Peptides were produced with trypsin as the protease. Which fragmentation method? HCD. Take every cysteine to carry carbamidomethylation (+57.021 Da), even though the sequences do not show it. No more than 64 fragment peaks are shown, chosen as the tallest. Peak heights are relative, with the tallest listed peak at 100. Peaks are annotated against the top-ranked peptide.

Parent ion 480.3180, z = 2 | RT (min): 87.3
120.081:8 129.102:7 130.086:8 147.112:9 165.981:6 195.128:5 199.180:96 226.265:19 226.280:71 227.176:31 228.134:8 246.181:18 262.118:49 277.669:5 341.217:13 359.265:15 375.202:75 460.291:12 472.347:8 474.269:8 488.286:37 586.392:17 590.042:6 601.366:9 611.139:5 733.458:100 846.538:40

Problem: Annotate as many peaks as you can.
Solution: 147.112 -> y1, 246.181 -> y2, 359.265 -> y3, 472.347 -> y4, 586.392 -> y5, 733.458 -> y6, 846.538 -> y7, 227.176 -> b2, 488.286 -> b4, 601.366 -> b5, 129.102 -> y1-H2O, 130.086 -> y1-NH3, 199.180 -> a2, 460.291 -> a4, 228.134 -> internal NI, 262.118 -> internal FN, 341.217 -> internal NII, 375.202 -> internal LFN, 120.081 -> immonium F

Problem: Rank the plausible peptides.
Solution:
  ILFNIIVK - secure, 99%

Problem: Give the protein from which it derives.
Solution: DNA-directed RNA polymerase subunit beta' C-terminal section (rpoC1B, Q8HUH0, Chlamydomonas reinhardtii), residues 438 to 445 (not unique: other genes encoding it, 1).

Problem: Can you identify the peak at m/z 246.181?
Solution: Peak m/z 246.181 -> y2: the last 2 residues (VK), charge 1+.

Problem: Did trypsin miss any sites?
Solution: No missed sites.